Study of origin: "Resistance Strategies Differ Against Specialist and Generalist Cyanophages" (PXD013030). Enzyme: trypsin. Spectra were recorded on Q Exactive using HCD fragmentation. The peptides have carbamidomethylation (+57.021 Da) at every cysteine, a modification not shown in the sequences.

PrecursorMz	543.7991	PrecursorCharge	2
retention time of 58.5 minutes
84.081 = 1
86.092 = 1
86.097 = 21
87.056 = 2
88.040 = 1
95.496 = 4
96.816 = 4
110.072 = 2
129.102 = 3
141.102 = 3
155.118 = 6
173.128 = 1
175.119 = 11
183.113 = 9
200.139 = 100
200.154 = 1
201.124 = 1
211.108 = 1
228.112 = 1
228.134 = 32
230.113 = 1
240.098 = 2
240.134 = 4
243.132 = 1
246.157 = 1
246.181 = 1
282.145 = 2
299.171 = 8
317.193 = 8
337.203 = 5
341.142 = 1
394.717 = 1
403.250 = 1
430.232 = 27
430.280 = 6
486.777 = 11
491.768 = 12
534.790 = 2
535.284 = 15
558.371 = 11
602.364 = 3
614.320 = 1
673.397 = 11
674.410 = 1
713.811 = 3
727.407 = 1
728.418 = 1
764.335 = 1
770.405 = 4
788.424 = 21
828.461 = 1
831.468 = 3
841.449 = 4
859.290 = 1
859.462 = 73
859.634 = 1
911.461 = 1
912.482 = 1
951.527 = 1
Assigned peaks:
175.119 y1
246.157 y2
317.193 y3
430.280 y4
558.371 y5
673.397 y6
337.203 y6^2
788.424 y7
394.717 y7^2
859.462 y8
430.232 y8^2
486.777 y9^2
228.134 b2
299.171 b3
770.405 b7
912.482 b9
211.108 b2-17
282.145 b3-17
87.056 a1
200.139 a2
534.790 parent-18^2
535.284 parent-17^2
84.081 imm K-17
86.097 imm L/I
88.040 imm D
Sequences that fit:
* NIADDKIAAR (prob. 99%)
Modified residues: none
Formula: C45H79N15O16
Monoisotopic mass: 1085.5829 Da
Error: +0.7 ppm
Backbone bonds with an ion: 9 of 9
Observed mass: 1085.584 Da